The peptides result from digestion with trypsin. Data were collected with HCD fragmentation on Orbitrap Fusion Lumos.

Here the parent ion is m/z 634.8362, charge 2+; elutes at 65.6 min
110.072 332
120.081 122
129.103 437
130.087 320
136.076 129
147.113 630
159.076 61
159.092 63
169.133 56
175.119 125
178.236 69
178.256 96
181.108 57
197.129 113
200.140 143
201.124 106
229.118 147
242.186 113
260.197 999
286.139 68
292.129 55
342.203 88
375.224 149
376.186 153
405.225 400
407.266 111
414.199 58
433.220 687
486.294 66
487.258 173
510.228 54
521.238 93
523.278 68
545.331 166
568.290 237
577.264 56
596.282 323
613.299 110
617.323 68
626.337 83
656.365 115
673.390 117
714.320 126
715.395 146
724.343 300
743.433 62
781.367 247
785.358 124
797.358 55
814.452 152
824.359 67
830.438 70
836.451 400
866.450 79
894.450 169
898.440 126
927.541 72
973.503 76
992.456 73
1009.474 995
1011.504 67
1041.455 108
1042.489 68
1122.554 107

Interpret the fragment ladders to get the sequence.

Precursor m/z 634.8362 at 2+ works out to 1267.658 Da neutral mass.

Take water plus a proton (19.018) as the start and read the y series from the C-terminus:
y1 147.113: +128.095 = K
y2 260.197: +113.084 = L/I
y3 375.224: +115.027 = D
y5 545.331: +170.107 = a gap that could be A + V, or G + L/I
y6 673.390: +128.059 = Q
y7 836.451: +163.061 = Y
y8 973.503: +137.052 = H
From the last y ion to the intact peptide (MH+): 295.16 = an open gap

The b series goes from the N-terminus, and its starting value is a proton (1.007):
b 433.220: +432.213 = an open gap
b 596.282: +163.062 = Y
b 724.343: +128.061 = Q
b 781.367: +57.024 = G
b 894.450: +113.083 = L/I
b 1009.474: +115.024 = D
b 1122.554: +113.080 = L/I
Gap between the last b ion and the whole peptide (MH+, less water): 128.10 = K

Together the steps give <295.16>HYQGLDLK, with each open stretch written as its mass. Leu and Ile weigh the same, so both are written L.

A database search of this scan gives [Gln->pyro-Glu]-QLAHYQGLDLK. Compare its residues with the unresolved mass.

295.16: [Gln->pyro-Glu]-QLA, 295.153 by calculation
Whole peptide: calculated 1267.656 Da, measured 1267.658.

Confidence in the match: very high, 99%
Marked peaks: 147.113 [y1 +K]; 260.197 [y2 +L]; 375.224 [y3 +D]; 545.331 [y5 +GL]; 673.390 [y6 +Q]; 836.451 [y7 +Y]; 973.503 [y8 +H]; 487.258 [y8^2]; 433.220 [b4]; 596.282 [b5 +Y]; 724.343 [b6 +Q]; 781.367 [b7 +G]; 894.450 [b8 +L]; 1009.474 [b9 +D]; 1122.554 [b10 +L]; 129.103 [y1-H2O]; 130.087 [y1-NH3]; 242.186 [y2-H2O]; 656.365 [y6-NH3]; 992.456 [b9-NH3]; 197.129 [a2]; 405.225 [a4]; 568.290 [a5]; 866.450 [a8]; 201.124 [LD-CO internal]; 229.118 [LD internal]; 286.139 [GLD internal]; 292.129 [YQ internal]; 342.203 [LDL internal]; 414.199 [QGLD internal]; 110.072 [imm(H)]; 136.076 [imm(Y)]